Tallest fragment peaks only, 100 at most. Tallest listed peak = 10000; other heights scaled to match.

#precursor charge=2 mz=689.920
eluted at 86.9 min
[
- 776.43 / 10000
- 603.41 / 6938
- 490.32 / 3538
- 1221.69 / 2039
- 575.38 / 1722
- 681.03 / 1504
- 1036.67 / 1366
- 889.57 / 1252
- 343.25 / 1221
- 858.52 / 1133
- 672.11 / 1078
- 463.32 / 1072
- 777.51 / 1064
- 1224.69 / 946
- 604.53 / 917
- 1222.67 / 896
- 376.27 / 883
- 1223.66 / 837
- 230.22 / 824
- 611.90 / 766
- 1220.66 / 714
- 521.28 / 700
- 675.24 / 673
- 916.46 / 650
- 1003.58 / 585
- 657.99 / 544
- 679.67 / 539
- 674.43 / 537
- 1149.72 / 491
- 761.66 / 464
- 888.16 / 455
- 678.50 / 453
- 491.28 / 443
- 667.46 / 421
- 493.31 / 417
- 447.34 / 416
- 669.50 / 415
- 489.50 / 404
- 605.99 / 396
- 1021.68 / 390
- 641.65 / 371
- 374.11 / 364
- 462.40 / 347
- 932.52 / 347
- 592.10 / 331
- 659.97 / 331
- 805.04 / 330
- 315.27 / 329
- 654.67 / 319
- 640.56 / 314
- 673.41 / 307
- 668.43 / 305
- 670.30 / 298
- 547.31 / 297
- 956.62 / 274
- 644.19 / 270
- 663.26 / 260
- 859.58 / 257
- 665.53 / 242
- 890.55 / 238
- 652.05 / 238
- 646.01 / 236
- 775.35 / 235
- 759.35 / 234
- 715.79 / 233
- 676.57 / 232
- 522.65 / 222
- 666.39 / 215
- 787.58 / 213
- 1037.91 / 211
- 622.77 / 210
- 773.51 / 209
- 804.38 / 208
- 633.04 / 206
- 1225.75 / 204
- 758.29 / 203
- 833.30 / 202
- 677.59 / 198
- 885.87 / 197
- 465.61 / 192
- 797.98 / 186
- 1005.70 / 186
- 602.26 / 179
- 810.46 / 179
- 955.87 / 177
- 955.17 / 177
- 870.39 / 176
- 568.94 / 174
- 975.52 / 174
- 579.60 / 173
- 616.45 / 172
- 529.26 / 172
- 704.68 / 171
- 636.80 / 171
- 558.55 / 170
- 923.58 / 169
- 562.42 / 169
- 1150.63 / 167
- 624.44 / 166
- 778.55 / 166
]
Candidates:
  [+229.1629]-LFLPSESK[+229.1629] (prob. 99%)
Modified residues: a TMT 6/10/11-plex tag on the N-terminus and a TMT 6/10/11-plex tag on K8
Molecular formula: C59[13C]8H109N11[15N]2O17
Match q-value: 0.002
From protein: CD44 antigen (CD44, P16070)
Location: 248-255
Taxon: Homo sapiens
Termini: one end was not made by the enzyme
Peak annotations:
- y5, 776.43
- b3, 603.41
- b2, 490.32
- a3, 575.38
- prec-H2O++, 681.03
- y7, 1036.67
- y6, 889.57
- b1, 343.25
- y2, 463.32
- y5 isotope, 777.51
- b3 isotope, 604.53
- y1, 376.27
- b6, 916.46
- b7, 1003.58
- b2 isotope, 491.28
- a2, 462.40
- a1, 315.27
- y6 isotope, 890.55
- b5, 787.58

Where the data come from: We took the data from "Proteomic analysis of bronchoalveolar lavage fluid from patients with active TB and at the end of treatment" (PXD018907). The sample material stems from Homo sapiens. Conditions of this sample: material: bronchoalveolar lavage fluid supernatant; mixed groups: active TB pretreatment and end of treatment in one TMT set; extract: albumin and IgG depleted, C18 StageTip fractionated peptides; fraction: fraction 8. Proteins were subjected to digestion with trypsin. How were the spectra acquired? On Orbitrap Fusion Lumos, using CID. MS2 resolution: low (0.5 m/z tolerance).